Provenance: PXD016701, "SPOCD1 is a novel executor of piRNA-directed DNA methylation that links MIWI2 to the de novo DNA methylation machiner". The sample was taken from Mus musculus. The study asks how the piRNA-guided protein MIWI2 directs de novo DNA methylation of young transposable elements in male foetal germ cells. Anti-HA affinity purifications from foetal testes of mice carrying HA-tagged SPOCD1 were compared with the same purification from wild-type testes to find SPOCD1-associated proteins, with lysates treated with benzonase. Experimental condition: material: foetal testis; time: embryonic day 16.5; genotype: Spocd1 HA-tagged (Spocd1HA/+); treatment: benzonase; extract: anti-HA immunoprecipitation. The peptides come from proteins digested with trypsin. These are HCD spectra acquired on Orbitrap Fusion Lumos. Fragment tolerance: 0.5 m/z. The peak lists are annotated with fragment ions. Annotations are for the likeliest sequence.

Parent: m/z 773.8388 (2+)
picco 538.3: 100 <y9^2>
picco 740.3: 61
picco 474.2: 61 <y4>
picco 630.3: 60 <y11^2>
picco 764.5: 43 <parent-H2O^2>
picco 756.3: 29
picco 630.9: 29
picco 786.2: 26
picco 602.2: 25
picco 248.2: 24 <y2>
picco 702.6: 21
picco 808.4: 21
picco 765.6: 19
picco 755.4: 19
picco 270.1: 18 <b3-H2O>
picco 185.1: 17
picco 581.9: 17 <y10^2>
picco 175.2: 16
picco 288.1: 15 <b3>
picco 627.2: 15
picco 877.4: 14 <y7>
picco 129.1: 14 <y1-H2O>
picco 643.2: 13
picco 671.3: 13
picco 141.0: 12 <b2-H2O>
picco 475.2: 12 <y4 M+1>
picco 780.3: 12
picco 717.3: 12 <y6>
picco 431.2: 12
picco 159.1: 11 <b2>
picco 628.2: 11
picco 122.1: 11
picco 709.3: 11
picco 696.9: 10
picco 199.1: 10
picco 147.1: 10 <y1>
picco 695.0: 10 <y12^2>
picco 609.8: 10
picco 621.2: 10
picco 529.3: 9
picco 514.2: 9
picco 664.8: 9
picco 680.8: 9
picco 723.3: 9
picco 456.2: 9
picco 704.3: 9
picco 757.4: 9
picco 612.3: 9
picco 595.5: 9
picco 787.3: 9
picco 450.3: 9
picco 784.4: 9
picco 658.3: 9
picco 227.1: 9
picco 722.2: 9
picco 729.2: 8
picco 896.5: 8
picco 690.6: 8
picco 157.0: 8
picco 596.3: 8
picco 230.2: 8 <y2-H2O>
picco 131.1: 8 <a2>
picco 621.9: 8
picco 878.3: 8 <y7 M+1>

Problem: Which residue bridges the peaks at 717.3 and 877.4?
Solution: The match is cysteine (C) with carbamidomethylation: gap 160.1, residue mass 160.0.

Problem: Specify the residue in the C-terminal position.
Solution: The residue is lysine (K).

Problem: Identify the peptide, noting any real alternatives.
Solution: ASEPSPTC[+57.0215]QDPETK
P(correct): 99%

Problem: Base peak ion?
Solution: The ion y9^2 gives the peak at m/z 538.3; it corresponds to the last 9 residues (PTCQDPETK), charge 2+.

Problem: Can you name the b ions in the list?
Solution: b2 and b3.

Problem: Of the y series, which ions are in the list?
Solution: y1, y2, y4, y6, y7, y9, y10, y11 and y12.

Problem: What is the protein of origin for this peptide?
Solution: Zinc finger protein 575 (Znf575, Q3TXZ1), residues 12 to 25.